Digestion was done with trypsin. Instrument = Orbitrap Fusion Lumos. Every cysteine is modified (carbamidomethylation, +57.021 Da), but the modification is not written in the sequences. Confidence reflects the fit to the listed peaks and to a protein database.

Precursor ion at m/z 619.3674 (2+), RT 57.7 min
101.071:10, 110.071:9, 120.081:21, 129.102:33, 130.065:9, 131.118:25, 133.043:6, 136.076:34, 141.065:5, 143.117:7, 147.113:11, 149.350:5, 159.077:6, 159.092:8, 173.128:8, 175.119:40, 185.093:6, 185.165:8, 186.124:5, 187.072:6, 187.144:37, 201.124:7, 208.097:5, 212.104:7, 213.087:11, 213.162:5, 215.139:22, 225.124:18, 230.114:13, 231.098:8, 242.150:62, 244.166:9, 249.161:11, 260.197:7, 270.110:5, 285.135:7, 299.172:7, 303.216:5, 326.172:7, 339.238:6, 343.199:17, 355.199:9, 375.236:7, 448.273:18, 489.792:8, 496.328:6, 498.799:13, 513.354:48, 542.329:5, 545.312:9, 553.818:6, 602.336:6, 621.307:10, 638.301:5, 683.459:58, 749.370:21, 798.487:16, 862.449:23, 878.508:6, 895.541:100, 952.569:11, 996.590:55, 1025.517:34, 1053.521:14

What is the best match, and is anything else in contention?
IQTPDGIPIKR
Match confidence: 0.99

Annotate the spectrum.
101.071: imm(Q), 175.119: y1, 185.093: int. PD-CO, 212.104: int. QT-H2O, 213.087: int. PD, 225.124: b2-NH3, 230.114: int. QT, 242.150: b2, 270.110: int. PDG, 303.216: y2, 326.172: b3-NH3, 339.238: int. PIK, 343.199: b3, 448.273: y8 2+, 489.792: y9-H2O 2+, 496.328: y4-NH3, 498.799: y9 2+, 513.354: y4, 553.818: y10-H2O 2+, 683.459: y6, 798.487: y7, 878.508: y8-NH3, 895.541: y8, 996.590: y9

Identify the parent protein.
Complement C3 (C3, A0A6J2C6Z1), residues 165 to 175.

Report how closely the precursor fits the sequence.
+1.0 ppm, based on a calculated m/z of 619.3668.

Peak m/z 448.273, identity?
The signal at m/z 448.273 corresponds to y8 2+, namely the last 8 residues (PDGIPIKR), charge 2+.

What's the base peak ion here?
For m/z 895.541, the assignment is y8: the last 8 residues (PDGIPIKR), charge 1+.